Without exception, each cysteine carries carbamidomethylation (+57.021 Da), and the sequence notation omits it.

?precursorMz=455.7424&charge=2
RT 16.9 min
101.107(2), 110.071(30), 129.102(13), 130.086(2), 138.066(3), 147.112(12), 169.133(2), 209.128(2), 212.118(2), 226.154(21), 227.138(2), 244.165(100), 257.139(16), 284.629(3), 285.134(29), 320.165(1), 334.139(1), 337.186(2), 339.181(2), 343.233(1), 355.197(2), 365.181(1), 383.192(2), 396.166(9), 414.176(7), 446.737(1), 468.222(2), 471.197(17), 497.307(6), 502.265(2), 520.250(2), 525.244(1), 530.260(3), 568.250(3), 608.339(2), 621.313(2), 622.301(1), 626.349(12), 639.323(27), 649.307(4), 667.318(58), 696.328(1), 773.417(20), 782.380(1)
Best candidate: HFEGPVPK
Reliability: 0.99
Calculated monoisotopic mass: 909.4709 Da
Error: -0.7 ppm
Intensity explained: 92%
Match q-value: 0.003
Measured neutral mass: 909.470 Da
Assigned peaks:
  101.107 imm. K
  110.071 imm. H
  129.102 y1-H2O
  130.086 y1-NH3
  147.112 y1
  226.154 y2-H2O
  227.138 y2-NH3
  244.165 y2
  257.139 a2
  284.629 b5 2+
  285.134 b2
  334.139 internal FEG
  343.233 y3
  383.192 internal EGPV
  396.166 b3-H2O
  414.176 b3
  446.737 parent-H2O 2+
  471.197 b4
  497.307 y5
  568.250 b5
  608.339 y6-H2O
  626.349 y6
  639.323 a6
  649.307 b6-H2O
  667.318 b6
  773.417 y7

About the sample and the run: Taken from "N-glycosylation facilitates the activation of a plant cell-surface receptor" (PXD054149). The sample is from Arabidopsis thaliana. Sample conditions: material: seedlings, MIK2-HA gel band; genotype: 35S::MIK2-HA overexpression; time: 2 weeks; medium: 1/2 MS plates; extract: anti-HA immunoprecipitation, in-gel trypsin digest. Digestion enzyme: trypsin. Tandem mass spectra were obtained on Orbitrap Fusion Lumos by means of HCD fragmentation.